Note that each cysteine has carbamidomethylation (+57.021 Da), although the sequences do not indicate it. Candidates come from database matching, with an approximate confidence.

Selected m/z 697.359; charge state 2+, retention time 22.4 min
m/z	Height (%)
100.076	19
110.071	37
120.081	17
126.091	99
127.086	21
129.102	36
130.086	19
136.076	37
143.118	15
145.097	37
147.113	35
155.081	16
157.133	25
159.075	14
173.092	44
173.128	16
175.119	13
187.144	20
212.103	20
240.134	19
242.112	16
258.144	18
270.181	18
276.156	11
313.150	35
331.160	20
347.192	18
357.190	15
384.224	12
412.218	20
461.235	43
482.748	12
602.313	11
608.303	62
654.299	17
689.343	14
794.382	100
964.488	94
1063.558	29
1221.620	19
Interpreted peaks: 794.382 (y6); 126.091 (immonium K(ac)-NH3); 964.488 (y7); 608.303 (y5); 173.092 (b2); 461.235 (y4); 145.097 (a2); 129.102 (y1-H2O); 147.113 (y1); 313.150 (b4-H2O); 1063.558 (y8); 412.218 (b5-H2O); 331.160 (b4); 212.103 (b3-H2O); 1221.620 (y10); 130.086 (y1-NH3); 347.192 (y3); 258.144 (y2-H2O); 270.181 (int. VK[Acetyl]); 120.081 (immonium F); 155.081 (b2-H2O); 357.190 (int. K[Acetyl]W); 143.118 (immonium K(ac)); 159.075 (int. TG); 482.748 (y7^2+); 276.156 (y2); 602.313 (y10-H2O^2+)
First choice: ATGTVK[Acetyl]WFNAEK
Probability correct: 99%
Mods: acetylation on K6
Elemental formula: C64H96N16O19
Theoretical neutral mass: 1392.7038 Da
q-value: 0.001
Measured neutral mass: 1392.703 Da

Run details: Sample: Streptomyces coelicolor. Experimental condition: strain: M145; material: mycelium cells; medium: TSB with 50 mM glucose; time: log phase, 2 days. The peptides come from proteins digested with trypsin. Spectra from Q Exactive HF-X, fragmentation method HCD.